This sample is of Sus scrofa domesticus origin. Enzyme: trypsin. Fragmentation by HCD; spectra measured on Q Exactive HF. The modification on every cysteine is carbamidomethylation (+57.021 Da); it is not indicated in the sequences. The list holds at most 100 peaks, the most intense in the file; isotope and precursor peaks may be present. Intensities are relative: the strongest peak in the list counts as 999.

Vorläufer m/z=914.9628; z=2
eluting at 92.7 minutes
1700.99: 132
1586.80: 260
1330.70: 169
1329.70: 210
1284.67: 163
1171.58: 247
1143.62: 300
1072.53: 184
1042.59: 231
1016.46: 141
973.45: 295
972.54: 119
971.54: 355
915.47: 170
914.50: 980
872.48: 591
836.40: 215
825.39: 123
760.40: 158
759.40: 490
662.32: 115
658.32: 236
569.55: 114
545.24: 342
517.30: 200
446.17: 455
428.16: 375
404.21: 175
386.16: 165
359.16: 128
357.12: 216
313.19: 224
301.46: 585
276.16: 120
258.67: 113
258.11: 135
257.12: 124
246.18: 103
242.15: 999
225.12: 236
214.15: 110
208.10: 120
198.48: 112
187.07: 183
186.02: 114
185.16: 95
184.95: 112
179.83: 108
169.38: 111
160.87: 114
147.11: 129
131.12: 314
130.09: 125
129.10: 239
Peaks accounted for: 129.10: y1-H2O; 130.09: y1-NH3; 147.11: y1; 357.12: b3-H2O; 428.16: b4-H2O; 446.17: b4; 545.24: b5; 658.32: b6; 973.45: y10; 1072.53: y11; 1171.58: y12; 1284.67: y13
Top candidate: [+42.0106]-MNSAVIVVHGGGASCISK, highly likely, 90%
Formula: C76H129N23O25S2; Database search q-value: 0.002; Precursor neutral mass: 1827.911 Da; Residues whose order the peaks leave open: M1-A4, H9-S17
Likely interfering peptide: IQAGEGETAVLNQLQEK (2+), giving 242.15: b2; 276.16: y2; 404.21: y3; 517.30: y4; 759.40: y6; 872.48: y7; 971.54: y8; 1329.70: y12; 1586.80: y15